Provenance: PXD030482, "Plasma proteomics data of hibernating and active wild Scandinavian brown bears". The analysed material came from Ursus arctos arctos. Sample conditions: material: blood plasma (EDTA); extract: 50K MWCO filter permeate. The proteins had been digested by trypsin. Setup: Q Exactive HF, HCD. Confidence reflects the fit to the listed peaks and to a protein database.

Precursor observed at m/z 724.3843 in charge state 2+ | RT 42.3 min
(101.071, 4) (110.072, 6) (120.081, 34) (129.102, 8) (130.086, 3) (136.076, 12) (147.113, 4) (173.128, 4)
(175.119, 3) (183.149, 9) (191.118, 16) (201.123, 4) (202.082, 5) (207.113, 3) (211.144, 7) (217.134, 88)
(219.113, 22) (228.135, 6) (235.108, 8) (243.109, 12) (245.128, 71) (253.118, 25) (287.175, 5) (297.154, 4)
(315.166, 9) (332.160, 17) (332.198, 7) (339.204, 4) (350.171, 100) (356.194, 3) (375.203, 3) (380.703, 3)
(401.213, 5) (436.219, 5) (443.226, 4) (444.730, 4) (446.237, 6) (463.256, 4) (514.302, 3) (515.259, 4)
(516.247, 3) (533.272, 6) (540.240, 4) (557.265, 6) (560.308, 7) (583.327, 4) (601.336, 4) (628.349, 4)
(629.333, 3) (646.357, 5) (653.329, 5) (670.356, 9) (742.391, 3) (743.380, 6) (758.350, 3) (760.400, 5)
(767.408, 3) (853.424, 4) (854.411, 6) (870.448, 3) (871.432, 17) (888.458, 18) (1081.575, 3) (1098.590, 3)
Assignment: AFLNSLNQPLPFS - 99%
Elemental formula: C68H102N16O19
Calculated mass: 1446.7507 Da
Matched intensity: 85%
Cleavages seen: 10 of 12
Protein: Alpha-hemoglobin-stabilizing protein (AHSP, A0A452R912)
Position in protein: 87-99
Peaks accounted for: {"imm Q": 101.07, "imm F": 120.08, "internal SL-CO": 173.13, "internal PL-CO": 183.15, "a2": 191.12, "internal SL": 201.12, "internal NS": 202.08, "internal PL": 211.14, "internal PF-CO": 217.13, "b2": 219.11, "internal LN": 228.14, "y2-H2O": 235.11, "internal NQ": 243.11, "internal PF": 245.13, "y2": 253.12, "internal LNS-H2O": 297.15, "internal LNS": 315.17, "y3-H2O": 332.16, "b3": 332.20, "internal QPL": 339.20, "y3": 350.17, "internal LNQ": 356.19, "internal FLN": 375.20, "internal SLNQ": 443.23, "b4": 446.24, "y4": 463.26, "b5-H2O": 515.26, "b5-NH3": 516.25, "b5": 533.27, "y5": 560.31, "b6-H2O": 628.35, "b6-NH3": 629.33, "b6": 646.36, "y6-H2O": 670.36, "b7-H2O": 742.39, "b7-NH3": 743.38, "b7": 760.40, "b8-H2O": 870.45, "b8-NH3": 871.43, "b8": 888.46, "b10-NH3": 1081.58, "b10": 1098.59}